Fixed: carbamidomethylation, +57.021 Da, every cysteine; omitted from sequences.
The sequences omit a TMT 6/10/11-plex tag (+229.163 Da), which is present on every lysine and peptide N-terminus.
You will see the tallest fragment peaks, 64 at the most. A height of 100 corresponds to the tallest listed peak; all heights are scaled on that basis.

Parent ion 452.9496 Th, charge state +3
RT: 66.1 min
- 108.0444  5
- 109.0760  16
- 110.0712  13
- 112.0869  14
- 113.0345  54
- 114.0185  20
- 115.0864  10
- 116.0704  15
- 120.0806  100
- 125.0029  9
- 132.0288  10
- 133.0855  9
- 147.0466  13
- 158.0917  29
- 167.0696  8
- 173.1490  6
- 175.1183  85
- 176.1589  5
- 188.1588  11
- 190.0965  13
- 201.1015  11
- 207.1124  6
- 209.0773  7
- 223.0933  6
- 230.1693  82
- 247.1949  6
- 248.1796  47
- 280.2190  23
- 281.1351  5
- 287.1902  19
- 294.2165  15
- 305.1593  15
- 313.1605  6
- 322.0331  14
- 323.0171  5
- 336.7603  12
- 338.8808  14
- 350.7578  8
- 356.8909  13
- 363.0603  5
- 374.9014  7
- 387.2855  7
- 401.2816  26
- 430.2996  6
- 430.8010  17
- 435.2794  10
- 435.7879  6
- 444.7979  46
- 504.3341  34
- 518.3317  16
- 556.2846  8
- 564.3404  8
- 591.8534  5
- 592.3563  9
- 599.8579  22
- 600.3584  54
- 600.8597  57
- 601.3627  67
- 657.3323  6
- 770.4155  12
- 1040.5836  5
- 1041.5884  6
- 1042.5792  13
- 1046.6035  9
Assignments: 112.09 (imm R-NH3); 120.08 (imm F); 158.09 (y1-NH3); 175.12 (y1); 230.17 (tag ion); 294.22 (b1++); 305.16 (y2-NH3); 350.76 (b2++); 401.28 (b3++); 435.79 (b4-H2O++); 444.80 (b4++); 518.33 (b5++); 556.28 (y4); 657.33 (y5); 770.42 (y6)
Likeliest peptide: KLTSFFR (confidence 95%)
Mods: only the fixed ones
Chemical formula: C59[13C]8H107N13[15N]2O14
Error: -4.5 ppm
Share of listed intensity explained: 38%
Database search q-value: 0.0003
Order not shown by the fragments: none

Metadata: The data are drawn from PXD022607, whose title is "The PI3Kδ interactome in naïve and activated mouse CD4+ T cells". Derived from Mus musculus. Sample conditions: material: CD4+ T cell blasts; extract: streptavidin affinity purification; mixed: p110δ-AviTag vs control pull-down, unstimulated vs TCR-stimulated. Proteins were proteolysed with trypsin. Setup: Q Exactive Plus, HCD.